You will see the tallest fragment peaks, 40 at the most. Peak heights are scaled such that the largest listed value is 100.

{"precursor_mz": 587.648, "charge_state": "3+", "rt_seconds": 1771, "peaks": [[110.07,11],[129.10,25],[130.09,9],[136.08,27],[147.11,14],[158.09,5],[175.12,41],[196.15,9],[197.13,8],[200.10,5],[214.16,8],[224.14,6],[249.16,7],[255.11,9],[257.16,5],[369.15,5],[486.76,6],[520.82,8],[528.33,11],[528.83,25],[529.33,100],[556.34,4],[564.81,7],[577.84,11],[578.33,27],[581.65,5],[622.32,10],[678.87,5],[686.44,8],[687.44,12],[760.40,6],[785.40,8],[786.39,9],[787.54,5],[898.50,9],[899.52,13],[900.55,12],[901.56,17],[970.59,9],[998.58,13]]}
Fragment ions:
147.11	y1 +K
564.81	y9++
622.32	y10++ +D
678.87	y11++ +I
760.40	y12++ +Y
129.10	y1-H2O
130.09	y1-NH3
224.14	b2-H2O
214.16	a2
581.65	p-H2O+++
136.08	imm. Y
Leading candidate: QLYIDGEWREPVKK
Probability correct: 0.90
Other possibilities: none close
Mods: none | Share of listed intensity explained: 23% | Cleavages seen: 5 of 13 | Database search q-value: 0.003 | Neutral mass: 1759.922 Da | Order not fixed by the main ion series: Q1-L2, G6-K13

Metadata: The digest was prepared with trypsin. Fragmentation by HCD.